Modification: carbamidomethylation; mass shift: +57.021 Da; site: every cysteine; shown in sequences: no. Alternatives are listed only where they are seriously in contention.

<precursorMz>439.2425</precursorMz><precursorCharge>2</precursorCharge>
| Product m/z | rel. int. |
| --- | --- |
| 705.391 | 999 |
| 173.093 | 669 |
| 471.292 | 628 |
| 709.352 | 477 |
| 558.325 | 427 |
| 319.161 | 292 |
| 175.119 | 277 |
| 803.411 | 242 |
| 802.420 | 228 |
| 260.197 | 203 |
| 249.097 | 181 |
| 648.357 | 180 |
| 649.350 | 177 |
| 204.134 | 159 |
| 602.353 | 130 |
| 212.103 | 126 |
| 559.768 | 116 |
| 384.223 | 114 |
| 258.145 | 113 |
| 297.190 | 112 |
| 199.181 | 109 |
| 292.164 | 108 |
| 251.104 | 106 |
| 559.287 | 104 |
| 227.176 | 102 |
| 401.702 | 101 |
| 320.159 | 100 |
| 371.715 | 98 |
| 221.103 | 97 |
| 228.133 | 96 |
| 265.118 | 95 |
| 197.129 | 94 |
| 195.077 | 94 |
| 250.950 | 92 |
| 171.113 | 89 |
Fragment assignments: y2 +IK = 260.197 | y4 +PN = 471.292 | y5 +S = 558.325 | y6 +F = 705.391 | b2 +TA = 173.093 | b3 +F = 320.159 | a3 = 292.164 | int. PN = 212.103 | int. NI = 228.133
ID: TAFSPNIK
Assignment confidence: confident, 99%
Modifications: none
Formula: C40H64N10O12
Calculated mass: 876.4705 Da
Error: -0.1 ppm
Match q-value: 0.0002
Species: Aquifex aeolicus
Observed mass: 876.470 Da
Order not shown by the fragments: T1-A2, P5-N6, I7-K8

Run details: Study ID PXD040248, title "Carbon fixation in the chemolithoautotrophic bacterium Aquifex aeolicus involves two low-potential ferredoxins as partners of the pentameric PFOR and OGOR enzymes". This sample is of Aquifex aeolicus origin. Sample conditions: strain: VF5; material: cells; medium: SME mineral medium with H2/CO2 and thiosulfate; time: late exponential phase; extract: soluble fraction. The proteins were cleaved with trypsin. Note that the data were acquired on Q Exactive with HCD fragmentation.